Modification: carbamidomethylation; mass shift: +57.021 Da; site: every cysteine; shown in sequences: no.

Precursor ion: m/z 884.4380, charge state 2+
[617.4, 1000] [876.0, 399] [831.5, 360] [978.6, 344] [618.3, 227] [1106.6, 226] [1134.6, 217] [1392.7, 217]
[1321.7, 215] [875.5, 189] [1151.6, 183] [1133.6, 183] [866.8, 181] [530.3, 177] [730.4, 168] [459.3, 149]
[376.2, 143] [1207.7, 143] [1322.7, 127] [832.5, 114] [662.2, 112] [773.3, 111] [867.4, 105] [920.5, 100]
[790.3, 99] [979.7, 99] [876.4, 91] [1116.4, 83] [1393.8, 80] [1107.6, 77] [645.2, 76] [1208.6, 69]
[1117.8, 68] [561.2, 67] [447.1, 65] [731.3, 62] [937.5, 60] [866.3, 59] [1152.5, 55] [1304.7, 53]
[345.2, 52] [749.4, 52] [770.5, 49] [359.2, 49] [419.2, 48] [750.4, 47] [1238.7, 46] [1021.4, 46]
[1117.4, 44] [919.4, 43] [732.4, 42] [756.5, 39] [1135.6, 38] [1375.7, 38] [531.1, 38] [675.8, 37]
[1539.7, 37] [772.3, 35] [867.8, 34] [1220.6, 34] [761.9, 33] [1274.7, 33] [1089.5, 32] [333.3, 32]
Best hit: NNFANTQFTISANGLR
Reliability: 99%
Chemical formula: C76H118N24O25
Theoretical neutral mass: 1766.8700 Da
Precursor error: -4.8 ppm
Intensity explained: 80%
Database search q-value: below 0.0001
Taxon: Prymnesium parvum
Observed mass: 1766.861 Da
Order taken from the database: G14-R16
Identified fragments: 345.2: y3; 359.2: b3-NH3; 376.2: b3; 419.2: a4; 447.1: b4; 459.3: y4; 530.3: y5; 561.2: b5; 617.4: y6; 618.3: y6 isotope; 645.2: b6-NH3; 662.2: b6; 730.4: y7; 731.3: y7 isotope; 770.5: y14(2+); 772.3: b7-H2O; 773.3: b7-NH3; 790.3: b7; 831.5: y8; 832.5: y8 isotope; 875.5: prec-H2O(2+); 919.4: b8-H2O; 937.5: b8; 978.6: y9; 979.7: y9 isotope; 1021.4: b9-NH3; 1089.5: y10-NH3; 1106.6: y10; 1107.6: y10 isotope; 1133.6: b10-H2O; 1134.6: b10-NH3; 1135.6: b10-NH3 isotope; 1151.6: b10; 1152.5: b10 isotope; 1207.7: y11; 1208.6: y11 isotope; 1220.6: b11-H2O; 1238.7: b11; 1304.7: y12-NH3; 1321.7: y12; 1322.7: y12 isotope; 1375.7: y13-NH3; 1392.7: y13; 1393.8: y13 isotope; 1539.7: y14

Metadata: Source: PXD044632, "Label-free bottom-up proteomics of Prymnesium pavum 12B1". This sample is of Prymnesium parvum origin. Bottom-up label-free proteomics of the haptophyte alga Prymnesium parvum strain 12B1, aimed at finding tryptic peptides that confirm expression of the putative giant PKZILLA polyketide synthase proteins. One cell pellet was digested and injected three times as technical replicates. Conditions of this sample: strain: 12B1; material: lyophilized cell pellet; extract: tryptic peptides (urea/SDS lysate). Digestion protease: trypsin. Fragmentation: CID; instrument: Orbitrap Fusion. MS2 resolution: low (0.5 m/z tolerance).